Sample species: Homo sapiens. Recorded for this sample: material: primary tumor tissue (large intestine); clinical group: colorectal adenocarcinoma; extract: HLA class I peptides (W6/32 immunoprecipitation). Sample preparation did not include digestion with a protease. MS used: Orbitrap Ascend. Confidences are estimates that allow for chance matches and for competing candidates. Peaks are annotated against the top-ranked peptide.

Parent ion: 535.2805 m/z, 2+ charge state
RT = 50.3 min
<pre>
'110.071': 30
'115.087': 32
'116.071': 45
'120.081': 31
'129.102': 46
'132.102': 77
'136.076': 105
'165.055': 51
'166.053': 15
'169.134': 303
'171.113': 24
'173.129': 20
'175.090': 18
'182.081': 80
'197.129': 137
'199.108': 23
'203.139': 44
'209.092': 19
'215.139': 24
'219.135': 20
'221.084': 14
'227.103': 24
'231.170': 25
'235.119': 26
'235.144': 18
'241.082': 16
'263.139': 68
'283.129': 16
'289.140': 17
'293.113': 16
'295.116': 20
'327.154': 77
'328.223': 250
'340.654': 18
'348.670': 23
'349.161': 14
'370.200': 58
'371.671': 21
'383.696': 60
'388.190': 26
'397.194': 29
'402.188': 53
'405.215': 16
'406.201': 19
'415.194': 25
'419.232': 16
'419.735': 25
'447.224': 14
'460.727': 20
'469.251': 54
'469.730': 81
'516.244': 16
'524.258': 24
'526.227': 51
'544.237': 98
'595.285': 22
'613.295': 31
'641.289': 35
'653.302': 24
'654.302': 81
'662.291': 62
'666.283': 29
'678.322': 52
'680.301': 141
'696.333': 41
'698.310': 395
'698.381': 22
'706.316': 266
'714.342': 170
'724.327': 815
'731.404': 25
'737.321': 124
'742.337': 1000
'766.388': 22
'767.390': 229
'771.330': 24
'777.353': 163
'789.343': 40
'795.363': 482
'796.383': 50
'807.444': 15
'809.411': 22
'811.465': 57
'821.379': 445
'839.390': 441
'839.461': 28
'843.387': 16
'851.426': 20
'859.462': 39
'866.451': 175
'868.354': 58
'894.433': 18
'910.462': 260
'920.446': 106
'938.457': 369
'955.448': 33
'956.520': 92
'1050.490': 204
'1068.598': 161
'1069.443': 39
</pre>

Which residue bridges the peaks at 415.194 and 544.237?
Difference 129.043, in line with glutamate (E) (residue mass 129.043).

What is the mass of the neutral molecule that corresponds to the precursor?
1068.546 Da = 2 × (m/z − 1.00728).

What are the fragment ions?
742.337 is b6; 724.327 is b6-H2O; 821.379 is b7-H2O; 839.390 is b7; 938.457 is b8; 169.134 is PV-CO internal; 910.462 is a8; 328.223 is y3; 714.342 is a6; 197.129 is PV internal; 920.446 is b8-H2O; 544.237 is b4; 469.730 is b8^2; 132.102 is y1; 811.465 is y7; 526.227 is b4-H2O; 641.289 is b5; 613.295 is a5; 415.194 is b3; 231.170 is y2; 227.103 is EP internal; 171.113 is PT-CO internal; 199.108 is PT internal; 371.671 is b6^2; 460.727 is b8-H2O^2; 209.092 is EP-H2O internal; 516.244 is a4; 241.082 is b2-H2O

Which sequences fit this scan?
EEREPTPVL
Confidence: 99%

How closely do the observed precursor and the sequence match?
Theory gives m/z 535.2798; the error is then +1.2 ppm.

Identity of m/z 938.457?
Peak at m/z 938.457, assigned b8: the first 8 residues (EEREPTPV), charge 1+.